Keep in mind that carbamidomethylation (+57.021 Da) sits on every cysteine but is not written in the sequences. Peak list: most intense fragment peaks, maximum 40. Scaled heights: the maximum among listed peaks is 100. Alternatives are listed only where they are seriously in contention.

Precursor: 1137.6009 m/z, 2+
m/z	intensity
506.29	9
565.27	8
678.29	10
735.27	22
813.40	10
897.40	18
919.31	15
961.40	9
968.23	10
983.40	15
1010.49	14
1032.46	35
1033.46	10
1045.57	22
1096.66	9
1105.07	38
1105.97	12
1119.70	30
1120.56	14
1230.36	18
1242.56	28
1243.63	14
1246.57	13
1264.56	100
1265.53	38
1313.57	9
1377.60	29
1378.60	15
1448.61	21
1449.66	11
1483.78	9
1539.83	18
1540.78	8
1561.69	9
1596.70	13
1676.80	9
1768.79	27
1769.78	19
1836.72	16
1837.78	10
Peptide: unassigned

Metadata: Species of origin: Homo sapiens. The protein sample was treated with trypsin for digestion. Mass spectrometer used: LTQ Orbitrap Velos. Low-resolution MS/MS; allow 0.5 m/z on fragment masses.